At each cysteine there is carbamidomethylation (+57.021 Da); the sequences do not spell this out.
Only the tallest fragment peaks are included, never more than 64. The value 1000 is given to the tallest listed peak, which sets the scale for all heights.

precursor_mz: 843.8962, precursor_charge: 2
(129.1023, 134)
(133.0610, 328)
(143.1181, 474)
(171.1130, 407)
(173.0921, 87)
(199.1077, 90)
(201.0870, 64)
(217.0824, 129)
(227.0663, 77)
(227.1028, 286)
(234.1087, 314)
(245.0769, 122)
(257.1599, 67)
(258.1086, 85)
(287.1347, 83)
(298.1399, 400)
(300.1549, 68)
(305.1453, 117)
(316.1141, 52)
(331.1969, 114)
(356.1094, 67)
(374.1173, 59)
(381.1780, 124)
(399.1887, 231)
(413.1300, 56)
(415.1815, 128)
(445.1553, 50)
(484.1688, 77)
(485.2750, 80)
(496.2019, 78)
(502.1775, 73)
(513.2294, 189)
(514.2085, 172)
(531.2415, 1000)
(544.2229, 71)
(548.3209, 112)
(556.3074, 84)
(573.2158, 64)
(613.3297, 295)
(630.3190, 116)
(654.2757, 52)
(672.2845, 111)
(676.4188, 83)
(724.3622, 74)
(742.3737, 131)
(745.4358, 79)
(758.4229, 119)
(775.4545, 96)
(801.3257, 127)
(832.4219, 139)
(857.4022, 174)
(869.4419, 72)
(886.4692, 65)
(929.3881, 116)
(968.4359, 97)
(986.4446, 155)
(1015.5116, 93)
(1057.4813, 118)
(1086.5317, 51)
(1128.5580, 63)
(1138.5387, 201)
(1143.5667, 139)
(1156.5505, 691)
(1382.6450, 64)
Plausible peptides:
- AVEDEGAEQKVPEATN [99%]
Mods: none
Formula: C69H111N19O30
Calculated mass: 1685.7744 Da
Mass error: +2.0 ppm
Share of listed intensity explained: 74%
Backbone bonds with an ion: 13 of 15
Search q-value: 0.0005
Source protein: Antithrombin-III (SERPINC1, A0A452RZB4)
Location: 63-78
Measured neutral mass: 1685.778 Da
Cleavage: one end was not made by the enzyme
Order taken from the database: A1-V2, P12-E13
What each peak is: 531.2415 y5, 1156.5505 b11, 143.1181 a2, 171.1130 b2, 298.1399 internal PEA, 133.0610 y1, 234.1087 y2, 227.1028 internal PE, 399.1887 internal PEAT, 1138.5387 b11-H2O, 513.2294 y5-H2O, 514.2085 y5-NH3, 1143.5667 y11, 217.0824 y2-NH3, 415.1815 b4, 801.3257 b8, 245.0769 internal ED, 1057.4813 b10, 305.1453 y3, 929.3881 b9, 672.2845 b7, 1015.5116 y9, 199.1077 internal PE-CO, 173.0921 internal AT, 258.1086 internal EQ, 287.1347 y3-H2O, 485.2750 internal EQKV, 227.0663 internal ED-H2O, 869.4419 y8-NH3, 544.2229 b5, 300.1549 b3, 356.1094 internal EDE-H2O, 257.1599 internal QK, 886.4692 y8, 201.0870 internal AE, 1382.6450 b13, 1128.5580 a11, 374.1173 internal EDE, 654.2757 b7-H2O, 1086.5317 y10

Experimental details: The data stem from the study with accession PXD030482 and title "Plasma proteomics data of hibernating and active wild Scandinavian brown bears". The sample was prepared from Ursus arctos arctos. Recorded for this sample: material: blood plasma (EDTA); extract: 50K MWCO filter permeate. Protein cleavage by trypsin. Precursors were fragmented using HCD; instrument: Q Exactive HF.